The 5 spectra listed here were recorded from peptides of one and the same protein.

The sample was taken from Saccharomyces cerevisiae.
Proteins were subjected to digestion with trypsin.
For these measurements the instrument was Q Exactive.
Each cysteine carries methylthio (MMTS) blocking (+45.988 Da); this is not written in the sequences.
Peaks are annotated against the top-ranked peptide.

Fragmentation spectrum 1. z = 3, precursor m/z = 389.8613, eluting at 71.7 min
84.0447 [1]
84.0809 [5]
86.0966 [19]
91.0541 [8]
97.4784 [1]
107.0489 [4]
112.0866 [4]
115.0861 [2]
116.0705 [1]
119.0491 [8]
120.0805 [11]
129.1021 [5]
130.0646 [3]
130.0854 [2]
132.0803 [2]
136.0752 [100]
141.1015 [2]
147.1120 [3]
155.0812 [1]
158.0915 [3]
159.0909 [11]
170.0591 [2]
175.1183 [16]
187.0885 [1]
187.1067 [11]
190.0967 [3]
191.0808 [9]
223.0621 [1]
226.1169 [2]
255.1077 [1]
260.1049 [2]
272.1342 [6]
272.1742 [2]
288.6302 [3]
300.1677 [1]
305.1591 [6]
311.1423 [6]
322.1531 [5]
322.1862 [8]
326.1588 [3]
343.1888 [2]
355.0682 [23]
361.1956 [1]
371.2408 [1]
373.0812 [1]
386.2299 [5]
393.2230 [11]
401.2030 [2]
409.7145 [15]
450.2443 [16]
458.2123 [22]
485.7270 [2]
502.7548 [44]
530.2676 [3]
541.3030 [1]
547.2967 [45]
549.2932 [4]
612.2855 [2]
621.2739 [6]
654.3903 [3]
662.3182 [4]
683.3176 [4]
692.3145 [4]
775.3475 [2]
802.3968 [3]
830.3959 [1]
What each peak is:
| m/z | ion |
|---|---|
| 112.0866 | Imm-R-NH3 |
| 120.0805 | Imm-F |
| 136.0752 | Imm-Y |
| 155.0812 | int(PG) |
| 158.0915 | y1-NH3 |
| 159.0909 | Imm-W |
| 175.1183 | y1 |
| 226.1169 | int(PGA) |
| 272.1342 | int(RD) |
| 305.1591 | y2-NH3 |
| 311.1423 | b4^2 |
| 322.1531 | a2 |
| 322.1862 | y2 |
| 343.1888 | int(WR) |
| 393.2230 | y3 |
| 401.2030 | y7-NH3^2 |
| 409.7145 | y7^2 |
| 450.2443 | y4 |
| 458.2123 | int(WRD) |
| 502.7548 | y8^2 |
| 530.2676 | y5-NH3 |
| 547.2967 | y5 |
| 621.2739 | b4 |
| 662.3182 | y6 |
| 775.3475 | b6 |
Leading candidate: YWRDPGAFR
Match probability: 99%
Competing matches: n/a

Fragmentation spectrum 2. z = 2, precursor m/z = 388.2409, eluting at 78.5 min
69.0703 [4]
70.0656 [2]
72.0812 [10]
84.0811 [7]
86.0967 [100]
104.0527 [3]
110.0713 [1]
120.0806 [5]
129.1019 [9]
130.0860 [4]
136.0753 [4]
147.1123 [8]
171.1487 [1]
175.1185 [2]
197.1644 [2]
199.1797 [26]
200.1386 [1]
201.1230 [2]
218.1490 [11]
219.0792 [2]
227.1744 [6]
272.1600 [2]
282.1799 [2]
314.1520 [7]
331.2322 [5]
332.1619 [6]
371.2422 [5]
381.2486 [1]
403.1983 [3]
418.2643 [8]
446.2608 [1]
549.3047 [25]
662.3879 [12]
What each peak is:
| m/z | ion |
|---|---|
| 84.0811 | Imm-K-NH3 |
| 86.0967 | Imm-L/I |
| 104.0527 | Imm-M |
| 129.1019 | y1-H2O |
| 130.0860 | y1-NH3 |
| 147.1123 | y1 |
| 199.1797 | a2 |
| 200.1386 | y2-H2O |
| 201.1230 | y2-NH3 |
| 218.1490 | y2 |
| 219.0792 | int(MS) |
| 227.1744 | b2 |
| 272.1600 | int(SLA) |
| 314.1520 | int(LMS-H2O) |
| 331.2322 | y3 |
| 332.1619 | int(LMS) |
| 403.1983 | int(MSLA) |
| 418.2643 | y4 |
| 549.3047 | y5 |
| 662.3879 | y6 |
Leading candidate: ILMSLAK
Match probability: 99%
Competing matches: n/a

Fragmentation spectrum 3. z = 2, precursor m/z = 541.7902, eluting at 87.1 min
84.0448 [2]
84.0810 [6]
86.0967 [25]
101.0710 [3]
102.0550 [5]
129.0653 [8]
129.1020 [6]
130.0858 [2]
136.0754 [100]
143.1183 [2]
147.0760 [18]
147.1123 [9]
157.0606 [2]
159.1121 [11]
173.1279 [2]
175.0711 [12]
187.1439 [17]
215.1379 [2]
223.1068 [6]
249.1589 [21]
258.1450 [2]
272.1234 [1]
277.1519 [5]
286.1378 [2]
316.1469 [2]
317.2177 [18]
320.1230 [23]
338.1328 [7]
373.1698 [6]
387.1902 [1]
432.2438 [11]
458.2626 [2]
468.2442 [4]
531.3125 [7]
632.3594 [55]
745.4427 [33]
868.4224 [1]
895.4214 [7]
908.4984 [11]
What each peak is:
| m/z | ion |
|---|---|
| 84.0810 | Imm-K-NH3 |
| 86.0967 | Imm-L/I |
| 129.1020 | y1-H2O |
| 130.0858 | y1-NH3 |
| 136.0754 | Imm-Y |
| 147.0760 | a2 |
| 147.1123 | y1 |
| 157.0606 | b2-H2O |
| 175.0711 | b2 |
| 187.1439 | int(IT-CO) |
| 215.1379 | int(IT) |
| 249.1589 | int(YI-CO) |
| 272.1234 | int(VDG) |
| 277.1519 | int(YI) |
| 286.1378 | int(DGI) |
| 316.1469 | int(TVD) |
| 317.2177 | y3 |
| 320.1230 | b3-H2O |
| 338.1328 | b3 |
| 373.1698 | int(TVDG) |
| 432.2438 | y4 |
| 531.3125 | y5 |
| 632.3594 | y6 |
| 745.4427 | y7 |
| 908.4984 | y8 |
Leading candidate: SSYITVDGIK
Match probability: 99%
Competing matches: n/a

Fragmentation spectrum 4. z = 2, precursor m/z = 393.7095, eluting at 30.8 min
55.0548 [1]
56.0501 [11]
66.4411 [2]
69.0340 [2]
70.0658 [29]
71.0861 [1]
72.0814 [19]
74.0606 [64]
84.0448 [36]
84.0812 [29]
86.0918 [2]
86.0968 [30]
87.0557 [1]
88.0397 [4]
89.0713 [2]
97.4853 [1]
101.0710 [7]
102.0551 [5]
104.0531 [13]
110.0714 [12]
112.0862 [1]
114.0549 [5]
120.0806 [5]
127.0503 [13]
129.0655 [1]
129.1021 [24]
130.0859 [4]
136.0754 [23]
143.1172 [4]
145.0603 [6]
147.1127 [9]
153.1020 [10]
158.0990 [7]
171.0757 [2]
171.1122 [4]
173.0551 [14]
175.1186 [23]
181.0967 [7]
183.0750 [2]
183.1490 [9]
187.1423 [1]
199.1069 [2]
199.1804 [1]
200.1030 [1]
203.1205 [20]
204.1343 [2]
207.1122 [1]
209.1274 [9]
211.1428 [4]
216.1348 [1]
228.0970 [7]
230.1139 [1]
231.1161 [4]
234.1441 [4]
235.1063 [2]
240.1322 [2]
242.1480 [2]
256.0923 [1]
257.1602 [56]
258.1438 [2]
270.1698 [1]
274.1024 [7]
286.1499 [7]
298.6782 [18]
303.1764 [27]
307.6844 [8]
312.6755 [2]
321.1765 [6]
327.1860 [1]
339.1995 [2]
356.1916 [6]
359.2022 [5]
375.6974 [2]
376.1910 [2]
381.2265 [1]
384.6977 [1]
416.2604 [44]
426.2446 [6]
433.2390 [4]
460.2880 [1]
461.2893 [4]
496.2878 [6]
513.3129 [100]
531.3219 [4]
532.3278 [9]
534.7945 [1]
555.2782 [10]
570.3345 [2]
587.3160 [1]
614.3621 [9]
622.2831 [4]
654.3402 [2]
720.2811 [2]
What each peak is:
| m/z | ion |
|---|---|
| 70.0658 | Imm-P |
| 74.0606 | Imm-T |
| 84.0448 | Imm-Q-NH3 |
| 86.0968 | Imm-L/I |
| 88.0397 | Imm-D |
| 101.0710 | Imm-Q |
| 112.0862 | Imm-R-NH3 |
| 145.0603 | a2 |
| 171.1122 | int(TP-CO) |
| 173.0551 | b2 |
| 175.1186 | y1 |
| 181.0967 | int(TP-H2O) |
| 183.1490 | int(PI-CO) |
| 199.1069 | int(TP) |
| 211.1428 | int(PI) |
| 242.1480 | int(IQ) |
| 256.0923 | b3-H2O |
| 257.1602 | y4^2 |
| 274.1024 | b3 |
| 286.1499 | y2-NH3 |
| 298.6782 | y5-H2O^2 |
| 303.1764 | y2 |
| 307.6844 | y5^2 |
| 339.1995 | int(PIQ) |
| 356.1916 | y6-H2O^2 |
| 416.2604 | y3 |
| 496.2878 | y4-NH3 |
| 513.3129 | y4 |
| 614.3621 | y5 |
Leading candidate: GDTPIQR
Match probability: 98%
Competing matches: n/a

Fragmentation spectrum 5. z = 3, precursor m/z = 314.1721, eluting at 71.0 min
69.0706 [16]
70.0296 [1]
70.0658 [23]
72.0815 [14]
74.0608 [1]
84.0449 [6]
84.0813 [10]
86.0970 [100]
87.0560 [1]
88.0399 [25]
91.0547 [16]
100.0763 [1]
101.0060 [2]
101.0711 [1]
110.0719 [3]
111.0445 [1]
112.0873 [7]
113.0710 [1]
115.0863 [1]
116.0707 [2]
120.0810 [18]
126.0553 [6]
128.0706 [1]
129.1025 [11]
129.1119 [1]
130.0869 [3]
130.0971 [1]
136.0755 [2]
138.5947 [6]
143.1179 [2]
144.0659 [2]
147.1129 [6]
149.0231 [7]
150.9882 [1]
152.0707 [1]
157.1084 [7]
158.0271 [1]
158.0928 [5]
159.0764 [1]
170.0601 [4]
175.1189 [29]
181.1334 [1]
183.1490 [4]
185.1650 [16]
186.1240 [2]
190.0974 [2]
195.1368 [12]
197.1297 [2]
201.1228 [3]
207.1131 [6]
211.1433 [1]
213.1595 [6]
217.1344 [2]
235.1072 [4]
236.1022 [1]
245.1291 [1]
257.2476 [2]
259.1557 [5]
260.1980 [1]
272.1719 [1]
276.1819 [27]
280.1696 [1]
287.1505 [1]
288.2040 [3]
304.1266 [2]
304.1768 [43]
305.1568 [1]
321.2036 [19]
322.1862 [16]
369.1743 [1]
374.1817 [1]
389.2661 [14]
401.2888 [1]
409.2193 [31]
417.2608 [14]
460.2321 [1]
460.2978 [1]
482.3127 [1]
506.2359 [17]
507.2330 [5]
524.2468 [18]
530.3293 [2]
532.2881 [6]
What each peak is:
| m/z | ion |
|---|---|
| 86.0970 | Imm-L/I |
| 88.0399 | Imm-D |
| 112.0873 | Imm-R-NH3 |
| 120.0810 | Imm-F |
| 129.1119 | a1 |
| 157.1084 | y1-H2O |
| 158.0928 | y1-NH3 |
| 175.1189 | y1 |
| 207.1131 | int(SF-CO) |
| 235.1072 | int(SF) |
| 276.1819 | a2 |
| 287.1505 | b2-NH3 |
| 304.1768 | b2 |
| 305.1568 | y2-NH3 |
| 322.1862 | y2 |
| 389.2661 | a3 |
| 409.2193 | y3 |
| 417.2608 | b3 |
| 506.2359 | y4-H2O |
| 524.2468 | y4 |
| 532.2881 | b4 |
Leading candidate: RFIDSFR
Match probability: 99%
Competing matches: n/a

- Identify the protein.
  High-affinity glutamine permease (GNP1, P48813).

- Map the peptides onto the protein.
  RFIDSFR (79-85), SSYITVDGIK (123-132), YWRDPGAFR (325-333), GDTPIQR (334-340), ILMSLAK (459-465).

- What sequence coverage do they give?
  40 out of 663 residues (6%).